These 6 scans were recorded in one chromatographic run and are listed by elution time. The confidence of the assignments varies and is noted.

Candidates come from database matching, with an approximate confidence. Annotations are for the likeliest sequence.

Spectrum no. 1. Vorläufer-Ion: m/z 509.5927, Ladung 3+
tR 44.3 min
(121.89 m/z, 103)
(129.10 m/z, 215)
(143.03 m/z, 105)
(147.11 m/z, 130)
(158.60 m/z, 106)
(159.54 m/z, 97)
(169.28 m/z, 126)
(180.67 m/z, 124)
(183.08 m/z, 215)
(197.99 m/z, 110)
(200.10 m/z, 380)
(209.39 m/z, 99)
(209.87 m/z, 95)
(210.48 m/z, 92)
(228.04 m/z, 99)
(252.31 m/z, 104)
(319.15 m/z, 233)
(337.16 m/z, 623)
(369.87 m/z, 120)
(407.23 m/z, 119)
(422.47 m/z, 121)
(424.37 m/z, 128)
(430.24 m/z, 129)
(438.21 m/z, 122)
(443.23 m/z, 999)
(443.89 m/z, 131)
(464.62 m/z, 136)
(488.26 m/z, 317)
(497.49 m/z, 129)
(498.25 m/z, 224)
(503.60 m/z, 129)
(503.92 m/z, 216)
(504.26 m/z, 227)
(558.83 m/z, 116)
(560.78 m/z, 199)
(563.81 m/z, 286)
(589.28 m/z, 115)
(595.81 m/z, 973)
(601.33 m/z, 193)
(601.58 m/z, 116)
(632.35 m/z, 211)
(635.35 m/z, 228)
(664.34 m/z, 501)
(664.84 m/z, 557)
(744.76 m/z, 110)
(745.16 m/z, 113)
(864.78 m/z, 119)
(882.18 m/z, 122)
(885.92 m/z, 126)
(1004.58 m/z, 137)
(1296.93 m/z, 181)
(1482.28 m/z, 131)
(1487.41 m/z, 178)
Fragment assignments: 147.11 is y1; 407.23 is y3; 635.35 is y5; 595.81 is y10(2+); 664.34 is y11(2+); 443.23 is y11(3+); 200.10 is b2; 337.16 is b3; 129.10 is y1-H2O; 563.81 is y10-CH4SO(2+); 183.08 is b2-NH3; 319.15 is b3-H2O; 438.21 is b8-NH3(2+); 488.26 is p-CH4SO(3+); 503.60 is p-H2O(3+); 503.92 is p-NH3(3+); 664.84 is y11(2+)+i
Putative IDs: {"AQHPDKSQLDLM[Oxidation]K": "leaning, 80%"}

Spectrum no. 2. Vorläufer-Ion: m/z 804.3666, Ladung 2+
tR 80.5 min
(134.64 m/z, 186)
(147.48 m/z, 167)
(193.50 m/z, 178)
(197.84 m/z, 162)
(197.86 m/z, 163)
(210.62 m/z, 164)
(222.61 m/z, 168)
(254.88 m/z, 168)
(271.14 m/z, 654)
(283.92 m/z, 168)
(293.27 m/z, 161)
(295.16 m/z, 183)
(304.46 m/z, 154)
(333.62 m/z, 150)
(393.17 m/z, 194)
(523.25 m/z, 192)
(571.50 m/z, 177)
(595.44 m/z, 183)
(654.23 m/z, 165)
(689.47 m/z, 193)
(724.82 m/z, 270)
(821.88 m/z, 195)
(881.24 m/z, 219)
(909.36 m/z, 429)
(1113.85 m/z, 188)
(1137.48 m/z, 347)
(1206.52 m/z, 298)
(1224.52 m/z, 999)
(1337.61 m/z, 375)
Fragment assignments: 909.36 is y7; 1137.48 is y8; 1224.52 is y9; 1337.61 is y10; 271.14 is b3; 1206.52 is y9-H2O; 724.82 is y11-NH3(2+)
Putative IDs: {"AAQLSK[Succinyl]DEM[Oxidation]DDLR": "tentative, 40%"}

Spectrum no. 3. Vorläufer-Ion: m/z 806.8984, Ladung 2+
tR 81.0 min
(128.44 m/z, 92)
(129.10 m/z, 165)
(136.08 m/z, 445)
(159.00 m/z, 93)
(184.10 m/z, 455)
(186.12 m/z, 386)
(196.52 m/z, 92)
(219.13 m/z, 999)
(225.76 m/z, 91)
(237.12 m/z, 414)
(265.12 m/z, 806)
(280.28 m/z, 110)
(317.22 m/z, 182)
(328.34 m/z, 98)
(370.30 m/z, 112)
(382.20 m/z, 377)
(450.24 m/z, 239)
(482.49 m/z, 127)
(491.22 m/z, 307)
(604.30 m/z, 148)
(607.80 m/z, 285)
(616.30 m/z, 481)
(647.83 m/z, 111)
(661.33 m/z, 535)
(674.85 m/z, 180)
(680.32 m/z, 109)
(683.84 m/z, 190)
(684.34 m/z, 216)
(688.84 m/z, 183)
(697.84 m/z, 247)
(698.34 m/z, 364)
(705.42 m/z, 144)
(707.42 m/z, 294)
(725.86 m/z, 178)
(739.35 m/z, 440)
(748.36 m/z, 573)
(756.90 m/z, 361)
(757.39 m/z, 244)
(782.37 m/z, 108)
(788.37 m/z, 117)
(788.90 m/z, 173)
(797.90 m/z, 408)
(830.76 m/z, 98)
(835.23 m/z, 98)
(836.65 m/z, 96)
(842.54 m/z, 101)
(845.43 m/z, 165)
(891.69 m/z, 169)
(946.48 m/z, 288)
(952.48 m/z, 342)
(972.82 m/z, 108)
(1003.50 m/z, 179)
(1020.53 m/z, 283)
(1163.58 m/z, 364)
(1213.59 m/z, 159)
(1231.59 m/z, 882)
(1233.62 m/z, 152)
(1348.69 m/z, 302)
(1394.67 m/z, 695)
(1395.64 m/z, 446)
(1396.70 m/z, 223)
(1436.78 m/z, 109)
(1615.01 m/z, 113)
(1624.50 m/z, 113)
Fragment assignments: 219.13 is y2; 382.20 is y3; 952.48 is y8; 1163.58 is y10; 1348.69 is y12; 674.85 is y12(2+); 265.12 is b2; 450.24 is b4; 661.33 is b6; 845.43 is b8; 946.48 is b9; 1003.50 is b10; 1231.59 is b11; 616.30 is b11(2+); 1394.67 is b12; 697.84 is b12(2+); 748.36 is b13(2+); 1213.59 is b11-H2O; 607.80 is b11-NH3(2+); 688.84 is b12-H2O(2+); 739.35 is b13-H2O(2+); 237.12 is a2; 797.90 is p-H2O(2+); 186.12 is int(GK); 136.08 is immonium Y; 698.34 is b12(2+)+i
Putative IDs: {"YTGKPNPSTGK[Succinyl]YTV": "fairly confident, 90%"}
Molecular formula: C72H109N17O25
Monoisotopic mass: 1611.7781 Da
Error: +2.6 ppm
Share of listed intensity explained: 63%
Cleavages seen: 9 of 13
Stretches of unproven order: Y1-T2, G3-K4, P5-N6, P7-S8

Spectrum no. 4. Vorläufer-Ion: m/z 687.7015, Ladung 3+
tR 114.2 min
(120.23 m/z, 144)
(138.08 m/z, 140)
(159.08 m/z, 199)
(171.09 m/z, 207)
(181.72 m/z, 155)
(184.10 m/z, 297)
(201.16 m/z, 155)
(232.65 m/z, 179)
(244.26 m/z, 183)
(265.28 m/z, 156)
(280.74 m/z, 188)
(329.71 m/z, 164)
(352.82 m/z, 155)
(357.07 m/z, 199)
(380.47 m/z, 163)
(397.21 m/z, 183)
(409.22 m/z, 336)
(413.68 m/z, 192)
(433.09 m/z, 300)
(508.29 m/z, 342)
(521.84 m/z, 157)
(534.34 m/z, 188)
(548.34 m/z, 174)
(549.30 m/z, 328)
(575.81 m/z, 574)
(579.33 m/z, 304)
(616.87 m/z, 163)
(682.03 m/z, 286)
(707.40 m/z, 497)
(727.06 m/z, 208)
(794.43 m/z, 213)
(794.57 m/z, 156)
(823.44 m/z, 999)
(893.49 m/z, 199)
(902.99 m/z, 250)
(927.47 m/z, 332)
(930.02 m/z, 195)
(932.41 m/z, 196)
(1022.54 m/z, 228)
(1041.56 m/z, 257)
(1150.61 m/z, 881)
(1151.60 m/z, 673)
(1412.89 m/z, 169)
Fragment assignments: 1150.61 is y10; 575.81 is y10(2+); 823.44 is y14(2+); 159.08 is b2; 893.49 is b17(2+); 682.03 is p-NH3(3+); 397.21 is int(PK[Succinyl]A)
Putative IDs: {"TGVGTPK[Succinyl]AVPEALIDHVEK": "tentative, 40%"}

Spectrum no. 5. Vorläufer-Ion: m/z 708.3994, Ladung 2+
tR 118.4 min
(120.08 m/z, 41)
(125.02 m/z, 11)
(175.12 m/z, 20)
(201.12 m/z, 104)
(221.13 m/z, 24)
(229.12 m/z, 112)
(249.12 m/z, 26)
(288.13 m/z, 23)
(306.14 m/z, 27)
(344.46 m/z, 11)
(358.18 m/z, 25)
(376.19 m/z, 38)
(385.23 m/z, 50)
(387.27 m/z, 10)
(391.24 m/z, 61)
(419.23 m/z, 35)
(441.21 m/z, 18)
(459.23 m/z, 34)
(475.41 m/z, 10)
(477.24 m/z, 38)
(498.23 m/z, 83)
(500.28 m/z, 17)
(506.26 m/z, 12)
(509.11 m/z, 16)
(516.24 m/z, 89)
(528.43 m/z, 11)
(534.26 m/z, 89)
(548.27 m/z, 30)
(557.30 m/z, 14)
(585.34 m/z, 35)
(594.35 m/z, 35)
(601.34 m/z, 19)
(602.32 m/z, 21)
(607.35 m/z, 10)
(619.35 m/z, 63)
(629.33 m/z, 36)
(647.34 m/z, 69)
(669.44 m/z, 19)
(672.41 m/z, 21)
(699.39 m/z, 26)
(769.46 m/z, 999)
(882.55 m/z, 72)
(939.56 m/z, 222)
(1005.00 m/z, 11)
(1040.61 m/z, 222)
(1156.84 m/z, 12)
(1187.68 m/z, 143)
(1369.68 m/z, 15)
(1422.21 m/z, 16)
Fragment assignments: 175.12 is y1; 387.27 is y3; 672.41 is y5; 769.46 is y6; 385.23 is y6(2+); 882.55 is y7; 939.56 is y8; 1040.61 is y9; 1187.68 is y10; 594.35 is y10(2+); 229.12 is b2; 376.19 is b3; 477.24 is b4; 534.26 is b5; 647.34 is b6; 585.34 is y10-H2O(2+); 358.18 is b3-H2O; 459.23 is b4-H2O; 516.24 is b5-H2O; 629.33 is b6-H2O; 506.26 is b9-H2O(2+); 201.12 is a2; 619.35 is a6; 699.39 is p-H2O(2+); 221.13 is int(FT-CO); 249.12 is int(FT); 306.14 is int(FTG); 419.23 is int(FTGI); 120.08 is immonium F
Putative IDs: {"EVFTGIPGK[Succinyl]LVR": "fairly confident, 90%"}
Molecular formula: C65H106N16O19
Monoisotopic mass: 1414.7820 Da
Error: +1.6 ppm
Share of listed intensity explained: 86%
Cleavages seen: 8 of 11
Stretches of unproven order: E1-V2, G8-K9, L10-V11

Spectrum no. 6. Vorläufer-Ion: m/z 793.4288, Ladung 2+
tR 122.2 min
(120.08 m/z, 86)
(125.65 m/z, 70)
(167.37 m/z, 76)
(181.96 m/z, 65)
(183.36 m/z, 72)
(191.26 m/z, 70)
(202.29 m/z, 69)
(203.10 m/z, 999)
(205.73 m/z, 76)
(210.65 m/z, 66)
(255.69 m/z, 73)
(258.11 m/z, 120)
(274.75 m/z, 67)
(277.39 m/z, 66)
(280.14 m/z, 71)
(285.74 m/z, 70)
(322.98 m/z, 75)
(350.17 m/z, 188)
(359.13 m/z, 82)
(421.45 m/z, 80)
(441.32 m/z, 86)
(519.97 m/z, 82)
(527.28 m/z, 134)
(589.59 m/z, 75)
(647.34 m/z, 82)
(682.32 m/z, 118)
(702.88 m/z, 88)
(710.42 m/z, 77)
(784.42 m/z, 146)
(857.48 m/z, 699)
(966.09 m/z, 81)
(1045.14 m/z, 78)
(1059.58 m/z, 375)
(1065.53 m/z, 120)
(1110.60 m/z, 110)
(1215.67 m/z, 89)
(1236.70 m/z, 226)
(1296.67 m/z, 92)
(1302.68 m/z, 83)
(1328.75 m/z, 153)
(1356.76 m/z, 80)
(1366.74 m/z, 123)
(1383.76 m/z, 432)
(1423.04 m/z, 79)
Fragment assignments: 203.10 is y2; 350.17 is y3; 1059.58 is y9; 1215.67 is y11; 1328.75 is y12; 258.11 is b2; 527.28 is b5; 1236.70 is b11; 1383.76 is b12; 1366.74 is b12-NH3; 784.42 is p-H2O(2+); 120.08 is immonium F
Putative IDs: {"QELGVPLKEELFPS": "leaning, 75%"}

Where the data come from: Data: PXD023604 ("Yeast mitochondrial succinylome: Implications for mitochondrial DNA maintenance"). The biological material was derived from Saccharomyces cerevisiae. The study maps lysine succinylation of proteins in purified mitochondria of Saccharomyces cerevisiae. Mitoplasts from wild type and an LSC1 deletion strain (succinyl-CoA ligase subunit) were analysed in biological triplicates, with anti-succinyllysine enrichment and a protein background aliquot. Sample conditions: material: mitochondria (mitoplasts); genotype: wild type; extract: anti-succinyllysine enrichment. The sample was digested using trypsin. Mass spectrometer LTQ Orbitrap Elite, fragmentation HCD.